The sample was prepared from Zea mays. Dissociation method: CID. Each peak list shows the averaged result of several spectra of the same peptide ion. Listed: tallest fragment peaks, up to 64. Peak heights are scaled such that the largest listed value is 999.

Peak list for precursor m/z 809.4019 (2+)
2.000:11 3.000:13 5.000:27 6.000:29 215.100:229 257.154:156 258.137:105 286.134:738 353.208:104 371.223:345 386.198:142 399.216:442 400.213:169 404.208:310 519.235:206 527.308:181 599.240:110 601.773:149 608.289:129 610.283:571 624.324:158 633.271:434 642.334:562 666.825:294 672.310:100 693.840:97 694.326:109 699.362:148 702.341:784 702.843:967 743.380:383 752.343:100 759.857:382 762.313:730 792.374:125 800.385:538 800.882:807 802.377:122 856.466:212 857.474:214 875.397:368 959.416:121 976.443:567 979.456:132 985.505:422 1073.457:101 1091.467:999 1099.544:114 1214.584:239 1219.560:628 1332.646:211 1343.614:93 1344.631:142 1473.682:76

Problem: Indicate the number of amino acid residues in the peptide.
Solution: 14 residues in total.

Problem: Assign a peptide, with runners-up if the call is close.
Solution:
#1 VDAIKDTLENDEQK	confident

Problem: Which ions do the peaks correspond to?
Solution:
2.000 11 unknown
3.000 13 unknown
5.000 27 unknown
6.000 29 unknown
215.100 229 b_2
257.154 156 y_2-H2O
258.137 105 a_3
286.134 738 b_3
353.208 104 unknown
371.223 345 a_4
386.198 142 y_3-H2O
399.216 442 b_4
400.213 169 b_4 isotope
404.208 310 y_3
519.235 206 y_4
527.308 181 b_5
599.240 110 unknown
601.773 149 y_10-NH3++
608.289 129 unknown
610.283 571 y_10++
624.324 158 b_6-H2O
633.271 434 y_5
642.334 562 b_6
666.825 294 y_11++
672.310 100 b_12++
693.840 97 unknown
694.326 109 unknown
699.362 148 unknown
702.341 784 y_12++
702.843 967 y_12++ isotope
743.380 383 b_7
752.343 100 unknown
759.857 382 y_13++
762.313 730 y_6
792.374 125 unknown
800.385 538 precursor-H2O++
800.882 807 precursor-NH3++
802.377 122 unknown
856.466 212 b_8
857.474 214 b_8 isotope
875.397 368 y_7
959.416 121 y_8-NH3
976.443 567 y_8
979.456 132 unknown
985.505 422 b_9
1073.457 101 y_9-H2O
1091.467 999 y_9
1099.544 114 b_10
1214.584 239 b_11
1219.560 628 y_10
1332.646 211 y_11
1343.614 93 b_12
1344.631 142 b_12 isotope
1473.682 76 unknown

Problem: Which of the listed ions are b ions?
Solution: b2, b3, b4, b5, b6, b7, b8, b9, b10, b11 and b12.

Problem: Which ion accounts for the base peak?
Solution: The signal at m/z 1091.467 is annotated y_9: the last 9 residues (DTLENDEQK), charge 1+.